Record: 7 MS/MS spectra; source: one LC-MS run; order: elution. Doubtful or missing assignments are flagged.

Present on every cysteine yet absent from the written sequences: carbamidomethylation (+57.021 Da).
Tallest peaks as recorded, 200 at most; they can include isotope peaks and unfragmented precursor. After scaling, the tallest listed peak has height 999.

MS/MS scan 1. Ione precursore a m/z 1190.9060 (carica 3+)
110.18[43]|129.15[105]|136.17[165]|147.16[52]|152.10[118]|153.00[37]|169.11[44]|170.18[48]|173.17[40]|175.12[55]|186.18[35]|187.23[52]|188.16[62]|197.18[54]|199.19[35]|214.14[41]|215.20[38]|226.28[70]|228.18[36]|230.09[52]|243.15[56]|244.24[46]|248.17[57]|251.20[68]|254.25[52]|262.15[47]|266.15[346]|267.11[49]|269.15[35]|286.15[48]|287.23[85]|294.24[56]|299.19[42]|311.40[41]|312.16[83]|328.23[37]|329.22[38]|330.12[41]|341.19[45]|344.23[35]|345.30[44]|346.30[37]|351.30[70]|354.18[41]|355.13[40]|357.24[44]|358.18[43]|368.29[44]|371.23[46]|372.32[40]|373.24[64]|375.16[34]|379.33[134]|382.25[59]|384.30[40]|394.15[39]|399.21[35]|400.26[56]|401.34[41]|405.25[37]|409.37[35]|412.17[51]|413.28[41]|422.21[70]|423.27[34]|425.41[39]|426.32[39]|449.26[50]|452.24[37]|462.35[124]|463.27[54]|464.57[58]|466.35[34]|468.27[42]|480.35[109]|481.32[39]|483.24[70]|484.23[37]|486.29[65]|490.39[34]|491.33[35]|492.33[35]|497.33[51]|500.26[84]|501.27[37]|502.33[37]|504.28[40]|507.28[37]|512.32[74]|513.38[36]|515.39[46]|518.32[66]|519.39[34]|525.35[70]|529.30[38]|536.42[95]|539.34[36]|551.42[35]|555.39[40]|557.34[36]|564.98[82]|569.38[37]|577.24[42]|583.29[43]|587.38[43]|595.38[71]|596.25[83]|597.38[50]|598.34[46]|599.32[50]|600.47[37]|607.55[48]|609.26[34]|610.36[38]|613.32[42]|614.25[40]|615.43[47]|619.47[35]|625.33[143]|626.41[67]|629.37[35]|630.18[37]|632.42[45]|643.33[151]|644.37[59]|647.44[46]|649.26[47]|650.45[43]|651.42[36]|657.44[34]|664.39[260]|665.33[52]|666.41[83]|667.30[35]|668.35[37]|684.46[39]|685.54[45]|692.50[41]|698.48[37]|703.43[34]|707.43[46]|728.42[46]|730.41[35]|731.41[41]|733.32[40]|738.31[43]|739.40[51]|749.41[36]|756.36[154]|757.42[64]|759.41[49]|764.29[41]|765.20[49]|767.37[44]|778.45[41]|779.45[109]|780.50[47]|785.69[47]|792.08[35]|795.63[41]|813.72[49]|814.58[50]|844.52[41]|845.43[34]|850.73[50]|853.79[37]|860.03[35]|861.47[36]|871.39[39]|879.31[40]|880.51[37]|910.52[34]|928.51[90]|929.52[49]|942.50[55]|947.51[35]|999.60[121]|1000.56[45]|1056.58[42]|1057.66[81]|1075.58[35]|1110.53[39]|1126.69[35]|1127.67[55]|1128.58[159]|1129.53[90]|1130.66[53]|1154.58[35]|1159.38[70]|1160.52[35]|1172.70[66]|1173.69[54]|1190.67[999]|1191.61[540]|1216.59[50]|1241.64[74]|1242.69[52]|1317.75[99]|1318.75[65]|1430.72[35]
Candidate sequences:
#1 AGHLTYLGDAEIGDNVNIGAGTITCNYDGANKFK at M+1 | 85%
#2 AGHLTYLGDAEIGDN[+0.9840]VNIGAGTITCNYDGANKFK | 10%
The 1 Da shift has two readings: isotope or deamidation.
Share of listed intensity explained: 28% | Backbone bonds with an ion: 19 of 33 | Species: Escherichia coli | Neutral mass: 3569.696 Da (M+1 peak) | Stretches of unproven order: A1-G2, G8-D9, G13-T22, I23-T24, G29-A30, N31-K32
Peak annotations, assuming the first: y1+ +K 147.16; y2+ +F 294.24; y4+ +NK 536.42; y6+ +GA 664.39; y7+ +D 779.45; y8+ +Y 942.50; y9+ +N 1056.58; y10+ +C 1216.59; y12+ +IT 1430.72; b2+ +AG 129.15; b3+ +H 266.15; b4+ +L 379.33; b5+ +T 480.35; b6+ +Y 643.33; b7+ +L 756.36; b9+ +GD 928.51; b10+ +A 999.60; b11+ +E 1128.58; b12+ +I 1241.64; y4-H2O+ 518.32; y6-NH3+ 647.44; b3-H2O+ 248.17; b5-H2O+ 462.35; b6-H2O+ 625.33; b9-H2O+ 910.52; b11-H2O+ 1110.53; immonium H 110.18; immonium Y 136.17; b5+ isotope 481.32; b6-H2O+ isotope 626.41; b6+ isotope 644.37; y6+ isotope 665.33; b7+ isotope 757.42; y7+ isotope 780.50; b9+ isotope 929.52; b10+ isotope 1000.56; b11+ isotope 1129.53; b12+ isotope 1242.69

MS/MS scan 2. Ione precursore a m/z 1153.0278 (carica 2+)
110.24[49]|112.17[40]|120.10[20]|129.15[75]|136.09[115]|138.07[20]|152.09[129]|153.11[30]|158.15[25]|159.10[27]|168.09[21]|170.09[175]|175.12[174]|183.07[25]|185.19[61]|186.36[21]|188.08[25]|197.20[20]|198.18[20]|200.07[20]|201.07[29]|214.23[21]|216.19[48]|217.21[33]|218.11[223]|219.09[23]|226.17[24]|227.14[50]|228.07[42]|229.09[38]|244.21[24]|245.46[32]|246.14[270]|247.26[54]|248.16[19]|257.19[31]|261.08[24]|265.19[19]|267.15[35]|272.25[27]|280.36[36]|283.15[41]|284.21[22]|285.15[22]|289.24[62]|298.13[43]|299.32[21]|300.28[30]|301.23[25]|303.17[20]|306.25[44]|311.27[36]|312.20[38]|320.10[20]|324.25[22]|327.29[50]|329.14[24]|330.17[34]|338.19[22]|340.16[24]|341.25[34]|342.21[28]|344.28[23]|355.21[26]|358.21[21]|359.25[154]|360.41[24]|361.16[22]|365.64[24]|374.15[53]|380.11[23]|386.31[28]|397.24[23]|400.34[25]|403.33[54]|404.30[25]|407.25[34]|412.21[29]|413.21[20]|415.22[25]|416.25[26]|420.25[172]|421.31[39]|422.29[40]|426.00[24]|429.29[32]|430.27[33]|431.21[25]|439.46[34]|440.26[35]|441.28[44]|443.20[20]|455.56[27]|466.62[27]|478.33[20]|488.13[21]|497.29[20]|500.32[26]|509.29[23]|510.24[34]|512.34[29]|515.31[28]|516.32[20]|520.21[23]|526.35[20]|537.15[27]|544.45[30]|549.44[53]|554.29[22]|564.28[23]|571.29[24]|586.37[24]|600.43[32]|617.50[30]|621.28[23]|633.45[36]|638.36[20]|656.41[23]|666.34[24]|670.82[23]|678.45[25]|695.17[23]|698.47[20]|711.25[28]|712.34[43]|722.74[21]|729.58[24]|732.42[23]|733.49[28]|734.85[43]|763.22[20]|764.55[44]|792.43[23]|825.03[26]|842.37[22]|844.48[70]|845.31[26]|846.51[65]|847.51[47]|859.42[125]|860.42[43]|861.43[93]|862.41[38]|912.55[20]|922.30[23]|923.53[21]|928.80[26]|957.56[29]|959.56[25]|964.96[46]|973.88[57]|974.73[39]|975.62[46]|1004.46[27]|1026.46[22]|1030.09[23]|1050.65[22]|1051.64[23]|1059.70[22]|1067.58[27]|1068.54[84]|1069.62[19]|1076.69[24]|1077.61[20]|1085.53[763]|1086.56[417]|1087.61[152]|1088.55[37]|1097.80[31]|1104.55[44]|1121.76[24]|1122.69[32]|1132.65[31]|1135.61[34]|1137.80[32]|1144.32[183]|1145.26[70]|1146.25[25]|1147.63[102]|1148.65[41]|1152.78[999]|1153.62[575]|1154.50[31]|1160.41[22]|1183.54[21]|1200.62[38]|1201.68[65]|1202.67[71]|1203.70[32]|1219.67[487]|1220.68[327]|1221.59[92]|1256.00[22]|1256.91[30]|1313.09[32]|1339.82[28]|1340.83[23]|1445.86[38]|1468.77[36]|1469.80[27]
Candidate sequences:
#1 NMLPSLYREDPEFYENMR at M+1 | 99%
Share of listed intensity explained: 38% | Backbone bonds with an ion: 11 of 17 | Species: Escherichia coli | Neutral mass: 2304.041 Da (M+1 peak) | Stretches of unproven order: N1-M2, P4-L6, Y7-R8, P11-E12, Y14-E15
Peak annotations: y1+ +R 175.12; y2+ +M 306.25; y3+ +N 420.25; y5+ +YE 712.34; y6+ +F 859.42; y8+ +PE 1085.53; y9+ +D 1200.62; b2+ +NM 246.14; b3+ +L 359.25; b6+ +PSL 656.41; b8+ +YR 975.62; b9+ +E 1104.55; b10+ +D 1219.67; y1-NH3+ 158.15; y2-NH3+ 289.24; y6-NH3+ 842.37; y8-NH3+ 1068.54; y9-NH3+ 1183.54; b3-H2O+ 341.25; b5-NH3+ 526.35; b6-H2O+ 638.36; b8-H2O+ 957.56; b10-H2O+ 1201.68; b10-NH3+ 1202.67; a2+ 218.11; a5+ 515.31; parent-NH3++ 1144.32; immonium F 120.10; immonium Y 136.09; b3+ isotope 360.41; y3+ isotope 421.31; y6+ isotope 860.42; y8-NH3+ isotope 1069.62; y8+ isotope 1086.56; b10-NH3+ isotope 1203.70; b10+ isotope 1220.68

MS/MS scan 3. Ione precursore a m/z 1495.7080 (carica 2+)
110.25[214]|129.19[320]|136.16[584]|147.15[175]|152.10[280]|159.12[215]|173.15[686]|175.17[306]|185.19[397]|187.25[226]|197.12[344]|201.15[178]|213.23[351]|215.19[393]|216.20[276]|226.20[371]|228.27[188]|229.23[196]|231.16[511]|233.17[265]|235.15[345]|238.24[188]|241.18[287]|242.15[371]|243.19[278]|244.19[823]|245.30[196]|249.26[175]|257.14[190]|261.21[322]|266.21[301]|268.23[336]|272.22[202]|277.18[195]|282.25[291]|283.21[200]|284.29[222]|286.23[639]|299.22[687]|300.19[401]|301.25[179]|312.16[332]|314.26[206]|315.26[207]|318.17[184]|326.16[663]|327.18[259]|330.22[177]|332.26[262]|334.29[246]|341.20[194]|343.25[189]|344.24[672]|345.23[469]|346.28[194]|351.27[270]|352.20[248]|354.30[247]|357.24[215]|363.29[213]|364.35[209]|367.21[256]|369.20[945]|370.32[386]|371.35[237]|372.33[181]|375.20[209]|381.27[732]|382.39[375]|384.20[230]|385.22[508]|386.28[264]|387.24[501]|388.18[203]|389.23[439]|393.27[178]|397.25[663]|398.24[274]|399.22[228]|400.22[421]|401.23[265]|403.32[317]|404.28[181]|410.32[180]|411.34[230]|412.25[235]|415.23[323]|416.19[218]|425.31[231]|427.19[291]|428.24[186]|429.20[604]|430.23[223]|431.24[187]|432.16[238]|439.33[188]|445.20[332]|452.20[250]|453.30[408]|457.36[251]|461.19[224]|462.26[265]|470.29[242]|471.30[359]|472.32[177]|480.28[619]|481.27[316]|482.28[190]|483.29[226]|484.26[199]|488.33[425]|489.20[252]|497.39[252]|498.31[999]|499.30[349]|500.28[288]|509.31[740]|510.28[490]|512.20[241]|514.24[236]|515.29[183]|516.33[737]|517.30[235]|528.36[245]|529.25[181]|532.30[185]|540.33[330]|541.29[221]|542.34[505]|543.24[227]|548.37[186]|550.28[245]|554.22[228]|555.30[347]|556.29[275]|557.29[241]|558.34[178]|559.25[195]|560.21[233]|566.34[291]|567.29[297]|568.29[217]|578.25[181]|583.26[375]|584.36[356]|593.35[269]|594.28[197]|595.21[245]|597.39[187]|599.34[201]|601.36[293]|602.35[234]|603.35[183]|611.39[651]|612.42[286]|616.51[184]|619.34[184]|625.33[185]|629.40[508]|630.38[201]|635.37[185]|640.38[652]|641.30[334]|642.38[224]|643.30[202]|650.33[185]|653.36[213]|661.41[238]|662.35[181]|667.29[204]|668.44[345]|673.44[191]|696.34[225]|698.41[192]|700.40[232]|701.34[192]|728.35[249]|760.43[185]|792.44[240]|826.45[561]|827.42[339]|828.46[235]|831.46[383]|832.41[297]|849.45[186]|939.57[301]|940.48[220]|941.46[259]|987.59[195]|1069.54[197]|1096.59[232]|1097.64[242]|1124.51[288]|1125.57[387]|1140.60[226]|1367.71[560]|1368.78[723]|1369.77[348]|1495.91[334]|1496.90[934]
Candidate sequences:
#1 TALTELYGMENPSSQPMAELWMGAHPK at M+1 | 95%
Share of listed intensity explained: 24% | Backbone bonds with an ion: 15 of 26 | Species: Escherichia coli | Neutral mass: 2989.401 Da (M+1 peak) | Stretches of unproven order: T1-A2, M9-Q15, P16-E19, G23-A24
Peak annotations: y1+ +K 147.15; y2+ +P 244.19; y3+ +H 381.27; y5+ +GA 509.31; y6+ +M 640.38; y7+ +W 826.45; y8+ +L 939.57; y12+ 1367.71; b2+ +TA 173.15; b3+ +L 286.23; b4+ +T 387.24; b5+ +E 516.33; b6+ +L 629.40; b7+ +Y 792.44; b8+ +G 849.45; y1-H2O+ 129.19; y2-H2O+ 226.20; y3-H2O+ 363.29; b3-H2O+ 268.23; b5-H2O+ 498.31; b6-H2O+ 611.39; b8-H2O+ 831.46; a6+ 601.36; immonium H 110.25; immonium Y 136.16; immonium W 159.12; b5-H2O+ isotope 499.30; b5+ isotope 517.30; b6-H2O+ isotope 612.42; b6+ isotope 630.38; y6+ isotope 641.30; y7+ isotope 827.42; y8+ isotope 940.48

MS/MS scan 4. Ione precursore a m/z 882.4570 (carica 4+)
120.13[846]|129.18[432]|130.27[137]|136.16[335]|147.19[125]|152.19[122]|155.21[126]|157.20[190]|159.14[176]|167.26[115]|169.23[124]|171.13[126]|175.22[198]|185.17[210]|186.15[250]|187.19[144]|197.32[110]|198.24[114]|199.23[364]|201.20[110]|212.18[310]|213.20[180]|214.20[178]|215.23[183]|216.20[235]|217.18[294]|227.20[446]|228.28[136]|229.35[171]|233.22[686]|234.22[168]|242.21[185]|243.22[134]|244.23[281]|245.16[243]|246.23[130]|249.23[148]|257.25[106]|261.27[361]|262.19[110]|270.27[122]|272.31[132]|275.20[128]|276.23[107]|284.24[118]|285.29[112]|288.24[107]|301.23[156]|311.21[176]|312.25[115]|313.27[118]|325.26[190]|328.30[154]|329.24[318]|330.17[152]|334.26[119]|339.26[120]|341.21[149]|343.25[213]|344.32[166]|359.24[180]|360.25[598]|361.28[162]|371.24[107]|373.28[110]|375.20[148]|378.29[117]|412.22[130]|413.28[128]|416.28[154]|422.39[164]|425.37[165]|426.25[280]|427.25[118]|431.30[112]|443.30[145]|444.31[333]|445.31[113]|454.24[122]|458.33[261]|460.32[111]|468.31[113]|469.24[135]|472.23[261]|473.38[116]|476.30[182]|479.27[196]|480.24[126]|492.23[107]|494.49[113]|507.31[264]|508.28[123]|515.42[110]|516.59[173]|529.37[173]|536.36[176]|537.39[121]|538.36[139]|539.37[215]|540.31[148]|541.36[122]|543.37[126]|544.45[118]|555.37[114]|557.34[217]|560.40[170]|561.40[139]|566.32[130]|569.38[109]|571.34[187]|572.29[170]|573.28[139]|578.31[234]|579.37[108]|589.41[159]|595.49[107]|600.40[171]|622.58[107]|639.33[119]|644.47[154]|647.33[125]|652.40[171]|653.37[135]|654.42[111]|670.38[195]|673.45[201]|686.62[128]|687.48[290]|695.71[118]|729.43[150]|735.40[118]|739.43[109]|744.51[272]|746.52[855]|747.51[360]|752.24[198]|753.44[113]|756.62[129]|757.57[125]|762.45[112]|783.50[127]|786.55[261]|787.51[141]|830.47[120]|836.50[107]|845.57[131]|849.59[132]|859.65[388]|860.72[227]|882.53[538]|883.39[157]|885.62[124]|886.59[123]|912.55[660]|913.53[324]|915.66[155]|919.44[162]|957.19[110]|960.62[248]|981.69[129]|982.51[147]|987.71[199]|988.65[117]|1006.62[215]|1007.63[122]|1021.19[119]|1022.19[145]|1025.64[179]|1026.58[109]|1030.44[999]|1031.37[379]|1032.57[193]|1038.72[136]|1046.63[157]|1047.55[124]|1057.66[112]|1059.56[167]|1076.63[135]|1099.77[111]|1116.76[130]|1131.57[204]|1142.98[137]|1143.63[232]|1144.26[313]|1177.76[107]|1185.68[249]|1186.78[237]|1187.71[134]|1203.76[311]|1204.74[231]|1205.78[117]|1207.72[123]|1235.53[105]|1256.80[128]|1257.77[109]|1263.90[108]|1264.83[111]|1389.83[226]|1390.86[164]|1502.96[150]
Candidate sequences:
#1 FLNTLYTM[+15.9949]GPSPEPN[+0.9840]MTILWSEKLPLNFKK | 75%
#2 FLNTLYTM[+15.9949]GPSPEPNMTILWSEKLPLNFKK at M+1 | 5%
The 1 Da shift has two readings: isotope or deamidation.
Species: Escherichia coli | Neutral mass: 3525.799 Da
Peak annotations, assuming the first: y1+ +K 147.19; y2+ +K 275.20; y3+ +F 422.39; y4+ +N 536.36; y6+ +PL 746.52; y7+ +L 859.65; y8+ +K 987.71; y9+ +E 1116.76; y10+ +S 1203.76; y11+ +W 1389.83; y12+ +L 1502.96; y17++ 1030.44; b2+ +FL 261.27; b3+ +N 375.20; b4+ +T 476.30; b5+ +L 589.41; b9+ 1057.66; y1-H2O+ 129.18; a2+ 233.22; immonium F 120.13; immonium Y 136.16; immonium W 159.14; y6+ isotope 747.51; y7+ isotope 860.72; y8+ isotope 988.65; y10+ isotope 1204.74; y11+ isotope 1390.86

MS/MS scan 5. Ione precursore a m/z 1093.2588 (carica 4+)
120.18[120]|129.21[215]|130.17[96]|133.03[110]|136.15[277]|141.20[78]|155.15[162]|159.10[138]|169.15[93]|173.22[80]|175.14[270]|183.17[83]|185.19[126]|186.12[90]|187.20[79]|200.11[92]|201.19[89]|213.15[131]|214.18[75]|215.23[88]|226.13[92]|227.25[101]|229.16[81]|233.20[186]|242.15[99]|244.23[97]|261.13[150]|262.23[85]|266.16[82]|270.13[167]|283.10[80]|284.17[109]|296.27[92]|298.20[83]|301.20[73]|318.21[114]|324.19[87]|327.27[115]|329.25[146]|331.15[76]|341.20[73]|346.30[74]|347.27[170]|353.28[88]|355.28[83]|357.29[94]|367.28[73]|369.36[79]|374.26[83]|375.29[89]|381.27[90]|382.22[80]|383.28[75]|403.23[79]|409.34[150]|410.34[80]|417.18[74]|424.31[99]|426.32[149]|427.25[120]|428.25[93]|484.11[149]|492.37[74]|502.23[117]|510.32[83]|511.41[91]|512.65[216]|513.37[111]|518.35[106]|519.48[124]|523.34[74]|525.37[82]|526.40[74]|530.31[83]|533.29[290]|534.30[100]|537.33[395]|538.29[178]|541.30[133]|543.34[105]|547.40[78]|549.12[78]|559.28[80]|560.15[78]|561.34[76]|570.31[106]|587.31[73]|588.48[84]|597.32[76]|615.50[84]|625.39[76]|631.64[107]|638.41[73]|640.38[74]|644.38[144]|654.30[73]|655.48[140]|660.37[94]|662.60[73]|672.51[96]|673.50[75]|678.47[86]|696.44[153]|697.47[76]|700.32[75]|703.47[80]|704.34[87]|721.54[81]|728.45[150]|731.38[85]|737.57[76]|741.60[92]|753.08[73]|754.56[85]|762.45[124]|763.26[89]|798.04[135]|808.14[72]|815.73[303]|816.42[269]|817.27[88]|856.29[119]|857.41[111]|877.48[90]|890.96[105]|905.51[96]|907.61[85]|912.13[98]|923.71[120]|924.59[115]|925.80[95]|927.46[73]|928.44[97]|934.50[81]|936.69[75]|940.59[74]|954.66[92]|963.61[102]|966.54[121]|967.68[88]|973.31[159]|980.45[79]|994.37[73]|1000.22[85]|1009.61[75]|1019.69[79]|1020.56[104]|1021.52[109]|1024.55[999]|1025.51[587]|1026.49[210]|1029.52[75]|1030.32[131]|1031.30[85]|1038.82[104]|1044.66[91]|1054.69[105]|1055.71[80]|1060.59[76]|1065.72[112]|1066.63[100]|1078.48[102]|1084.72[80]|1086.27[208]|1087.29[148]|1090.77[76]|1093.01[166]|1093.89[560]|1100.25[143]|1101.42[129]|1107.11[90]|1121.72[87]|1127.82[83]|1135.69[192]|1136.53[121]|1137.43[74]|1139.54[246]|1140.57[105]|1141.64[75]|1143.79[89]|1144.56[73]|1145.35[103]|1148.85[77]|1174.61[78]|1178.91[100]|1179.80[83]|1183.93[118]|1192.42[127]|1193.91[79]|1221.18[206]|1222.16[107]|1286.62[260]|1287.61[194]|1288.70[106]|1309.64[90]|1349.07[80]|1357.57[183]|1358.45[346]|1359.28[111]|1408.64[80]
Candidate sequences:
#1 LASHQPQPSLLHGDLWSGNCALGPDGPYIFDPACYWGDR at M+2 | 75%
#2 LASHQPQPSLLHGDLWSGN[+0.9840]CALGPDGPYIFDPACYWGDR at M+1 | 20%
The 1 Da shift has two readings: isotope or deamidation.
Species: Escherichia coli | Neutral mass: 4369.006 Da (M+2 peak)
Peak annotations, assuming the first: y1+ +R 175.14; y3+ +GD 347.27; y4+ +W 533.29; y5+ +Y 696.44; y7+ +AC 927.46; y8+ +P 1024.55; y9+ +D 1139.54; y10+ +F 1286.62; b2+ +LA 185.19; b4+ +SH 409.34; b5+ +Q 537.33; b7+ +PQ 762.45; b14++ 741.60; b20++ 1100.25; y3-H2O+ 329.25; a3+ 244.23; immonium F 120.18; immonium Y 136.15; immonium W 159.10; y4+ isotope 534.30; b5+ isotope 538.29; y5+ isotope 697.47; y8+ isotope 1025.51; y9+ isotope 1140.57; y10+ isotope 1287.61

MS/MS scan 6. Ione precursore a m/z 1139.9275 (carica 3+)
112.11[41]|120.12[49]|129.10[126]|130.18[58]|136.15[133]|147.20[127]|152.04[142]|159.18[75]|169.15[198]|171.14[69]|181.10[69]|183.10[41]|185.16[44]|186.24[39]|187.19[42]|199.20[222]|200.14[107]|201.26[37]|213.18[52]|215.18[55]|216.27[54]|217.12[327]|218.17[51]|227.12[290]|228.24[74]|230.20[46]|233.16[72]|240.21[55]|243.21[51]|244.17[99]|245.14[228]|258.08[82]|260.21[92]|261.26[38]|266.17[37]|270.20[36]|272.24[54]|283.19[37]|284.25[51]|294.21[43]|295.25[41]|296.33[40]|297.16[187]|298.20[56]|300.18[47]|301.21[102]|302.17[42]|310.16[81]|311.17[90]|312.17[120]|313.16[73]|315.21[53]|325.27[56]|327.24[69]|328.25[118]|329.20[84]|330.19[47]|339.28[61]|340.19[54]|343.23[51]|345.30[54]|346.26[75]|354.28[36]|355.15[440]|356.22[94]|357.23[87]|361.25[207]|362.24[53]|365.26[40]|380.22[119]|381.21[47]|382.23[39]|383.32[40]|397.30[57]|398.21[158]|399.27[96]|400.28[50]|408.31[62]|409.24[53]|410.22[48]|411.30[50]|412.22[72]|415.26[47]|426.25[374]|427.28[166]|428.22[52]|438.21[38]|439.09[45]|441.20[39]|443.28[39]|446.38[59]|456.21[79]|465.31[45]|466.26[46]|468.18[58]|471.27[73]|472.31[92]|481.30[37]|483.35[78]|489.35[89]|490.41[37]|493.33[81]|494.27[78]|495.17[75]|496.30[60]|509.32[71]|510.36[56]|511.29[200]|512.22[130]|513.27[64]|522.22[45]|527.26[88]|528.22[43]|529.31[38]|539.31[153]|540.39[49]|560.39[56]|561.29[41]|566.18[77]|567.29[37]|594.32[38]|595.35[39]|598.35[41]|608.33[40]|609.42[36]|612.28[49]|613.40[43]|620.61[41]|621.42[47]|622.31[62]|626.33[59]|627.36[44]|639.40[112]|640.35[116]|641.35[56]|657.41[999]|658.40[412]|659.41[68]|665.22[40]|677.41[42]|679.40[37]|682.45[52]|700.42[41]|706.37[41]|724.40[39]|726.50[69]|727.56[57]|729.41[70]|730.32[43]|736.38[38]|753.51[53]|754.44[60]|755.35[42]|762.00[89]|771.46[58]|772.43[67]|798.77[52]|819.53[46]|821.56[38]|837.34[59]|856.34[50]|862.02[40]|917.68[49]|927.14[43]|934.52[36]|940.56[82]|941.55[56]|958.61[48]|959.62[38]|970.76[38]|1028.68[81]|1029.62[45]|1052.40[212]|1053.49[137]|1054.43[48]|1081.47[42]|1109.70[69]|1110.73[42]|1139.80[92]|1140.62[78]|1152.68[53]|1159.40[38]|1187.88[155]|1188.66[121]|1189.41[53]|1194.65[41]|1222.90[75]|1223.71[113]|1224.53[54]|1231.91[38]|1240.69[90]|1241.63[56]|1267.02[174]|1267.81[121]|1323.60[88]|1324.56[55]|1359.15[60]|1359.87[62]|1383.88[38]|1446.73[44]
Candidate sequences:
#1 IMTPEQALSAGVDYMVIGRPVTQSVDPAQTLK at M+2 | 85%
Share of listed intensity explained: 30% | Backbone bonds with an ion: 15 of 31 | Neutral mass: 3416.761 Da (M+2 peak) | Stretches of unproven order: I1-M2, E5-Q6, S9-A10, G11-Q23, S24-V25
Peak annotations: y1+ +K 147.20; y2+ +L 260.21; y3+ +T 361.25; y4+ +Q 489.35; y5+ +A 560.39; y6+ +P 657.41; y7+ +D 772.43; y9+ +SV 958.61; y22++ 1187.88; y24++ +SA 1267.02; y25++ +L 1323.60; b2+ +IM 245.14; b3+ +T 346.26; b4+ +P 443.28; b6+ +EQ 700.42; b7+ +A 771.46; y1-H2O+ 129.10; y4-NH3+ 472.31; y6-H2O+ 639.40; y6-NH3+ 640.35; y9-H2O+ 940.56; b2-H2O+ 227.12; b3-H2O+ 328.25; b4-NH3+ 426.25; a2+ 217.12; immonium Y 136.15; y3+ isotope 362.24; y4+ isotope 490.41; y6-NH3+ isotope 641.35; y6+ isotope 658.40

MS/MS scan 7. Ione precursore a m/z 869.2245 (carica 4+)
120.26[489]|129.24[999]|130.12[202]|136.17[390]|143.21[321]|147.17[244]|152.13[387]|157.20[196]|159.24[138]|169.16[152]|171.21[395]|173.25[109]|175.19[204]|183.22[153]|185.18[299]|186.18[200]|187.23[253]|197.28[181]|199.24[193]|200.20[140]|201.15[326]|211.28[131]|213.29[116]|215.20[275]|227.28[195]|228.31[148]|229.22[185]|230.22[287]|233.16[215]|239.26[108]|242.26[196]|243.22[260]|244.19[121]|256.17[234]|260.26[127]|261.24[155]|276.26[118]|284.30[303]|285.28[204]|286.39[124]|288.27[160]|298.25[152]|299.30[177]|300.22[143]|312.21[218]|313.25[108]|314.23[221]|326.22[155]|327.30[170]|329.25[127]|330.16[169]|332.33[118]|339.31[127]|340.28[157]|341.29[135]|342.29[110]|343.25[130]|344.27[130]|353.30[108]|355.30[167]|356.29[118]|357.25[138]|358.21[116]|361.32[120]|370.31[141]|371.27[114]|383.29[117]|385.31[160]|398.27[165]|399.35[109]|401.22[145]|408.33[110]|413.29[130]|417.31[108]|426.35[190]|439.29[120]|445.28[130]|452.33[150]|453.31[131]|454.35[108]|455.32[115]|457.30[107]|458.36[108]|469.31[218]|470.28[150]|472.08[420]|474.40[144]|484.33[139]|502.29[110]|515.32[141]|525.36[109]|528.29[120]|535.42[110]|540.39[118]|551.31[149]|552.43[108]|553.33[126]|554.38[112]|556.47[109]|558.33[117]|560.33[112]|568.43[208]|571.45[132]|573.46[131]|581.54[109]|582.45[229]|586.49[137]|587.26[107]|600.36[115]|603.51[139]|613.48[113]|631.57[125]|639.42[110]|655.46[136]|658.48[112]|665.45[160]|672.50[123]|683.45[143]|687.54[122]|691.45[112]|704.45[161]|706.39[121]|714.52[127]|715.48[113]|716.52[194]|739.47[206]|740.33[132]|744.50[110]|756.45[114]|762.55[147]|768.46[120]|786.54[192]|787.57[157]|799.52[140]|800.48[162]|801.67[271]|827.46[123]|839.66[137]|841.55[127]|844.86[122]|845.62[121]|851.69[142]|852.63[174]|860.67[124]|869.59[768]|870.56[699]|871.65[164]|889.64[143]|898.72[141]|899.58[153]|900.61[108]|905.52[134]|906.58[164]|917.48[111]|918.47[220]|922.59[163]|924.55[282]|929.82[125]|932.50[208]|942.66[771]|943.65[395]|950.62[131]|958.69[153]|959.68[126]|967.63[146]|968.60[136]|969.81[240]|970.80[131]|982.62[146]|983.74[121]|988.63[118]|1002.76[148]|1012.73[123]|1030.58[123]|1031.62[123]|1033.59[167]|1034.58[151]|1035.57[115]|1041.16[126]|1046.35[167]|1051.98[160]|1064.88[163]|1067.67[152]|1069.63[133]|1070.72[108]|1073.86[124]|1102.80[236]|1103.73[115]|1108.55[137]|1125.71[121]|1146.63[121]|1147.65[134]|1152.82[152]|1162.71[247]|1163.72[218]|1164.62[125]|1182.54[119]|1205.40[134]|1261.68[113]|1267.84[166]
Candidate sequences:
#1 AALESTLAAITESLKEGDAVQLVGFGTFKVNHR at M+1 | 90%
Share of listed intensity explained: 9% | Backbone bonds with an ion: 12 of 32 | Species: Escherichia coli | Neutral mass: 3472.869 Da (M+1 peak) | Stretches of unproven order: T6-L22, G24-F25, G26-T27, F28-K29
Peak annotations: y1+ +R 175.19; y2+ +H 312.21; y3+ +N 426.35; y4+ +V 525.36; y6+ +FK 800.48; y8+ +GT 958.69; y10+ +GF 1162.71; y11+ +V 1261.68; b2+ +AA 143.21; b3+ +L 256.17; b4+ +E 385.31; b5+ +S 472.08; immonium F 120.26; y10+ isotope 1163.72

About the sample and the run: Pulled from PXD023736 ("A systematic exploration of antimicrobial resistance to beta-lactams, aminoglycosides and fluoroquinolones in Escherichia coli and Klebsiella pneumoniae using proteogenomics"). Material from Escherichia coli was analysed. Clinical Escherichia coli and Klebsiella pneumoniae isolates were profiled by whole genome sequencing, broth microdilution susceptibility testing and shotgun proteomics to see which antimicrobial resistance proteins can be detected by LC-MS/MS and explain resistance to beta-lactams, aminoglycosides and fluoroquinolones. Protein abundances, including porins, were compared between resistant and susceptible isolates. Proteins were subjected to digestion with trypsin. MS instrument: Orbitrap Fusion Lumos | fragmentation: HCD. Fragment tolerance: 0.5 m/z.